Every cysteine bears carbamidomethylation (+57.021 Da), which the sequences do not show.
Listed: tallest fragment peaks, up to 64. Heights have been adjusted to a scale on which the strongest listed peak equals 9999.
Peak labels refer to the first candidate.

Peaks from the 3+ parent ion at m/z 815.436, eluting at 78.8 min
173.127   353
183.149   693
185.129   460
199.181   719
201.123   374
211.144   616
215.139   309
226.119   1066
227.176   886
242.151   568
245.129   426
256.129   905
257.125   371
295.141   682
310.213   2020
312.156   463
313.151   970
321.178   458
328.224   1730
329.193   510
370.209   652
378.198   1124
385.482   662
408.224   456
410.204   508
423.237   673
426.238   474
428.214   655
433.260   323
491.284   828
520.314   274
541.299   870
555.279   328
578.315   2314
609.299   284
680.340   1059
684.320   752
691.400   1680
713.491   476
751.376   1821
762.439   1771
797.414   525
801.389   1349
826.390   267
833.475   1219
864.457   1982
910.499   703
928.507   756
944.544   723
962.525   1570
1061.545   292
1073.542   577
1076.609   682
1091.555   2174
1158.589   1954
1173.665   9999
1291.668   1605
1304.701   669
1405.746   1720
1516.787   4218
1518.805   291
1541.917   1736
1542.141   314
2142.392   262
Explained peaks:
ion	m/z
y3 +SSK	321.178
y4 +G	378.198
y5 +L	491.284
y6 +S	578.315
y7 +L	691.400
y8 +A	762.439
y9 +A	833.475
y10 +E	962.525
y11 +E	1091.555
y13 +SI	1291.668
y15 +PQ	1516.787
b9	928.507
y11-18	1073.542
b3-18	256.129
b5-18	428.214
b6-18	541.299
b8-18	797.414
b9-18	910.499
PQS-18 internal	295.141
PQS internal	313.151
IQQ internal	370.209
IPQS internal	426.238
PQSIE internal	555.279
PQSIEE internal	684.320
Interpretation: SSVATIQQIPQSIEEAALSLGSSK
Estimated confidence: 0.90
Formula: C104H178N28O39
Calculated mass: 2443.2806 Da
Bond coverage: 11 of 23
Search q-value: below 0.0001
Residues the ladder does not order: S1-I9, P10-Q11, S12-I13, S22-K24
Probable second peptide in the scan: IALSSSASTEINLPFITADANGPR, 3+, precursor 815.76. Ions: b2 185.129, y3 329.193, y8 801.389, y10 1061.545, y11 1158.589

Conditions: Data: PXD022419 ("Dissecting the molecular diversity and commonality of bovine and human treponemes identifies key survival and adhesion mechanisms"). Experimental condition: organism: Treponema phagedenis; material: cell pellet. Digestion: trypsin. Acquisition instrument: Q Exactive.